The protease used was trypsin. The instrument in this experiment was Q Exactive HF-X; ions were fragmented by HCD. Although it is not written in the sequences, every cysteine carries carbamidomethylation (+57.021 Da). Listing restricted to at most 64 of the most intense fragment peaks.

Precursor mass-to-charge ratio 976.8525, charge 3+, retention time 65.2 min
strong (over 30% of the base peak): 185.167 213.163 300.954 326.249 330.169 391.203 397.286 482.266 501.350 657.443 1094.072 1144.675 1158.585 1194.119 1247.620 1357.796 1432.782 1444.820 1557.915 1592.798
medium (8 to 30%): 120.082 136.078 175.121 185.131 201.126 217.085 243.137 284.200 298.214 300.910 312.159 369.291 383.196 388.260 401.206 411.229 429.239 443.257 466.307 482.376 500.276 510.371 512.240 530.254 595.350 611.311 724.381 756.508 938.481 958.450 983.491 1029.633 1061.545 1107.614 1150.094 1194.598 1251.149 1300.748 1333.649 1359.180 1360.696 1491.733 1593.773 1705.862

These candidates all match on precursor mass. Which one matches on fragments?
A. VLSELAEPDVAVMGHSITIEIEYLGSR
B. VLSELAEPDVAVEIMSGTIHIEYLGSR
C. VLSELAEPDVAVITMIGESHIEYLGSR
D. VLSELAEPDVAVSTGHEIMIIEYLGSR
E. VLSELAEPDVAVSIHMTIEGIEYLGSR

Best fit: C
The b and y ions that match come to 8 for A, 8 for B, 13 for C, 8 for D and 8 for E.

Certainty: 99%
Fragment annotation:
136.08: immonium Y
175.12: y1+
185.17: a2+
213.16: b2+
284.20: int. AVI
312.16: int. PDV
330.17: int. LSE
383.20: int. PDVA
401.21: int. SELA
411.23: b4-H2O+
429.24: b4+
443.26: int. LSEL
482.27: int. PDVAV
595.35: b6-H2O+
724.38: b7-H2O+
938.48: y17++
1061.55: y9+
1094.07: y20++
1150.09: y21-NH3++
1158.59: y21++
1194.12: y22++
1247.62: y11+
1360.70: y12+
1491.73: y13+
1592.80: y14+
1705.86: y15+